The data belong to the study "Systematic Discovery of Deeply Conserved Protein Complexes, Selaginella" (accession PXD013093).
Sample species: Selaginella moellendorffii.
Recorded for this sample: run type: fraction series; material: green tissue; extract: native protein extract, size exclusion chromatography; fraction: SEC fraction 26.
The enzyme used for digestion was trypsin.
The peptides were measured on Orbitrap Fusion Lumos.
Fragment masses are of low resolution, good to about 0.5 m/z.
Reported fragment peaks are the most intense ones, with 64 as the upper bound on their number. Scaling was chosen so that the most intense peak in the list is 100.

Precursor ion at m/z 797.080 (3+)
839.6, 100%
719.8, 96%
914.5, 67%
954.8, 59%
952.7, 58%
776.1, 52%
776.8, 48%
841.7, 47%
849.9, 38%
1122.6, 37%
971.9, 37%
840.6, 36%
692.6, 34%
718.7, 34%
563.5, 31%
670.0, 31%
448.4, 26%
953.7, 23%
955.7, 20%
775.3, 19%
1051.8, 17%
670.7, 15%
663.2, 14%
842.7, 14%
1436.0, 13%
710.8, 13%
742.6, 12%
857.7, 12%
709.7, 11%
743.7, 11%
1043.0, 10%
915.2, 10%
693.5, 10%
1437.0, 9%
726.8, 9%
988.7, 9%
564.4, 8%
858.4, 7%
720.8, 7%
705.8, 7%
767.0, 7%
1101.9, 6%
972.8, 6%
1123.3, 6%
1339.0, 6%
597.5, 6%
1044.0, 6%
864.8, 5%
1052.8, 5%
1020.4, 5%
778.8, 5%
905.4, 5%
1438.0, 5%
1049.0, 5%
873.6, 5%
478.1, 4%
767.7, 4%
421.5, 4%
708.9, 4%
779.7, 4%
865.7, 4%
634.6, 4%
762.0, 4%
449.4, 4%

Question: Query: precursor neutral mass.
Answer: Neutral mass: 2388.218 Da; formula: (m/z − 1.00728) × 3.

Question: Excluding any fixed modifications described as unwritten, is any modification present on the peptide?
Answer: No, none.

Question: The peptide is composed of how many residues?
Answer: Peptide length = 21 residues.

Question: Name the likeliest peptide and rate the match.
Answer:
1) RDEDLLVLPTDAVLFEDPGFK 0.99

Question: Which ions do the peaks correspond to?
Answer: 839.6 = y7, 719.8 = b13²⁺, 914.5 = b16²⁺, 954.8 = b8, 952.7 = y8, 776.1 = b14²⁺, 841.7 = b7, 849.9 = b15²⁺, 971.9 = b17²⁺, 840.6 = y7+i, 692.6 = y6, 718.7 = y13²⁺, 563.5 = y5, 670.0 = y12²⁺ or b12²⁺, 448.4 = y4, 953.7 = y8+i, 955.7 = b8+i, 775.3 = y14²⁺, 1051.8 = y9 or b9, 842.7 = b7+i, 1436.0 = y13, 710.8 = b13-H2O²⁺, 742.6 = b6, 709.7 = y13-H2O²⁺, 693.5 = y6+i, 1437.0 = y13+i, 564.4 = y5+i, 1020.4 = b18²⁺, 905.4 = b16-H2O²⁺, 1438.0 = b13, 1049.0 = b19²⁺, 478.1 = b8²⁺, 421.5 = b7²⁺, 634.6 = b11²⁺, 449.4 = y4+i